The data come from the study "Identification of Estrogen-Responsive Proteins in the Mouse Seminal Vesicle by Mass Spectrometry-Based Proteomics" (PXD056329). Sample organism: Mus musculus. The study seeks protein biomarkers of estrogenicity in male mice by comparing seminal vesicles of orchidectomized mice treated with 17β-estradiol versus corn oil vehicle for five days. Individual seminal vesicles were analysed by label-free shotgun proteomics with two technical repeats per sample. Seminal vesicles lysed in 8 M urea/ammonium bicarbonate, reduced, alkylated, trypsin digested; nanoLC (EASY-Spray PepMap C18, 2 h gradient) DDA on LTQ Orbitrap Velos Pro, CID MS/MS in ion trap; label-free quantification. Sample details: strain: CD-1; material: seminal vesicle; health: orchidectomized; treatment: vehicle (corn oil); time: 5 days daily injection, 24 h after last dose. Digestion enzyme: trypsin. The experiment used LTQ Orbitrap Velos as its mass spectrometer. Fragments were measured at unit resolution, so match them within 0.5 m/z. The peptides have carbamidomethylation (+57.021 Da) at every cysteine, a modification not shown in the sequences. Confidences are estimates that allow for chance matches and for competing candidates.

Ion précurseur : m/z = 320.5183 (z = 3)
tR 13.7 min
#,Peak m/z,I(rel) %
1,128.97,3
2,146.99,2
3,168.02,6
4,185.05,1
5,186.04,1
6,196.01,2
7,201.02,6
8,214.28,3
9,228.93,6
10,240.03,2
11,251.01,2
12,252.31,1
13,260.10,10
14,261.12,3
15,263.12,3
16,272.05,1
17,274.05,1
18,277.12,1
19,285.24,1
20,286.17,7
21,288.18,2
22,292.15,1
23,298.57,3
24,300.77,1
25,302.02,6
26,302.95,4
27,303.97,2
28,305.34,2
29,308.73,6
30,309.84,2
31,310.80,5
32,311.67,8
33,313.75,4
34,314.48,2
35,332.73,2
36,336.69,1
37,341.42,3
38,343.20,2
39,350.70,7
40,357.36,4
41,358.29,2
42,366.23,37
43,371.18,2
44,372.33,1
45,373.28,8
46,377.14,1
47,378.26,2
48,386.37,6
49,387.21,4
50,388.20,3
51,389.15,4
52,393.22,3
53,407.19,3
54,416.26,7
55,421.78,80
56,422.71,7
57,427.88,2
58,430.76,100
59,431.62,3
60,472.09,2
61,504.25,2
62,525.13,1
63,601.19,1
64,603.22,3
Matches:
  DLKDDLIK (confident, 99%)
Mods: none
Chemical formula: C42H74N10O15
Calculated mass: 958.5335 Da
Mass error: -0.5 ppm
Explained intensity: 16%
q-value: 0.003
Organism: Mus musculus
Observed mass: 958.533 Da
Order not shown by the fragments: D1-L2, I7-K8
Assigned peaks:
- 228.93: b(2)
- 260.10: y(2)
- 366.23: y(6)^2
- 373.28: y(3)
- 472.09: b(4)
- 603.22: y(5)